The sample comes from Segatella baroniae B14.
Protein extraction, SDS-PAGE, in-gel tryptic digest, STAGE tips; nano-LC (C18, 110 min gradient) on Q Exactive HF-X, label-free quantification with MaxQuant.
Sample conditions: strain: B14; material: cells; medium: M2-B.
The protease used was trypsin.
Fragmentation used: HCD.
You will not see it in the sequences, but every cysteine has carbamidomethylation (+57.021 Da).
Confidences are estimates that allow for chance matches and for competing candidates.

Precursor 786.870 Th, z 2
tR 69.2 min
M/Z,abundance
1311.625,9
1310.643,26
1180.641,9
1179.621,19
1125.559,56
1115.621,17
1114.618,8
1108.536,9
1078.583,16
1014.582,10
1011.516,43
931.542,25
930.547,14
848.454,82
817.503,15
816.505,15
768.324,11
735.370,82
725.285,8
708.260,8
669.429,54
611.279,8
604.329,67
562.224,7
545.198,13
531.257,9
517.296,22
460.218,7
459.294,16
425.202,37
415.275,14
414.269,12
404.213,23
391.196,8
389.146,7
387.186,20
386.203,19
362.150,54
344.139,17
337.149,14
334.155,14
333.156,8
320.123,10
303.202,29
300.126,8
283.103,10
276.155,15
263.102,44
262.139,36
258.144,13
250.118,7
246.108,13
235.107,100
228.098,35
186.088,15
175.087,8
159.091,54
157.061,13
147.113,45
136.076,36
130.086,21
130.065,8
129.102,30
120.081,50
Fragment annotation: {"immonium F": 120.081, "y1-H2O": 129.102, "y1-NH3": 130.086, "immonium Y": 136.076, "y1": 147.113, "int GQ": 186.088, "a2": 235.107, "y2-H2O": 258.144, "b2": 263.102, "y2": 276.155, "b3": 320.123, "int FGQ": 333.156, "y3-H2O": 386.203, "y3-NH3": 387.186, "int NYL": 391.196, "y3": 404.213, "int MSLQ": 460.218, "y4": 517.296, "b5-NH3": 545.198, "b5": 562.224, "y5": 604.329, "b6-NH3": 708.260, "b6": 725.285, "y6": 735.370, "y7": 848.454, "y8": 1011.516, "y9-NH3": 1108.536, "y9": 1125.559, "y11": 1310.643}
Possible peptides: {"DFGQNYLMSLQEK": "confident, 99%"}
PTMs: none
Molecular formula: C69H105N17O23S
Calculated monoisotopic mass: 1571.7290 Da
Bond coverage: 11 of 12
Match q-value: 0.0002
Protein: Putative membrane protein (PBR_2843, D8DT90)
Precursor neutral mass: 1571.725 Da
Stretches of unproven order: D1-F2
Further peaks fit a co-eluting peptide: SSAFTM[+15.9949]NFPLGVGVK/2 at m/z 785.90, with b3 246.108, y3 303.202, y5 459.294, y7 669.429